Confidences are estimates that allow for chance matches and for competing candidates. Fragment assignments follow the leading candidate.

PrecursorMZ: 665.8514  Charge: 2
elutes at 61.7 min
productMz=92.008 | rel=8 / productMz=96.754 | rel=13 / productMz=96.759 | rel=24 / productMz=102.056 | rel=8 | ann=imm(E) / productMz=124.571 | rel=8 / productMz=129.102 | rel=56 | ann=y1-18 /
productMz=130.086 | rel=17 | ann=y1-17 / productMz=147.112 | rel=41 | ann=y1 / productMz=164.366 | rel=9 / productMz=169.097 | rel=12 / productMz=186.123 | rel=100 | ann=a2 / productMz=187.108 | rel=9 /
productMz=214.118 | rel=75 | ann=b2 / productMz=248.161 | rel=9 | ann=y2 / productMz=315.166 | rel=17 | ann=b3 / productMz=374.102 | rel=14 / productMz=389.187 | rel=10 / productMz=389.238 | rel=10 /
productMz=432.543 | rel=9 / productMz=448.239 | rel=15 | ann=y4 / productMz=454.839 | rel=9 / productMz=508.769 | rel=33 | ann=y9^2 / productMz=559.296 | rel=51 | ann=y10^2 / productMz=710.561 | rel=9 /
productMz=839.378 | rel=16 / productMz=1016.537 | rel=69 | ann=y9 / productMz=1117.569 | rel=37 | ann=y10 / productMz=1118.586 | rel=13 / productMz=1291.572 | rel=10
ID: NVTPSLRDEATK
Conf.: 90%
Calculated mass: 1329.6888 Da
Precursor mass error: -0.4 ppm
From protein: ADF-H domain-containing protein (TRIADDRAFT_31115, B3S8G4)
Location: 248-259
Neutral mass: 1329.688 Da

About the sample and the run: Organism: Trichoplax sp. H2. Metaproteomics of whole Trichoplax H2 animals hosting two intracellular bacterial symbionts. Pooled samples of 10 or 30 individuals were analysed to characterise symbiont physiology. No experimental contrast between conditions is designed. Recorded for this sample: material: whole animals. Enzyme: trypsin. Note that the data were acquired on Q Exactive with HCD fragmentation.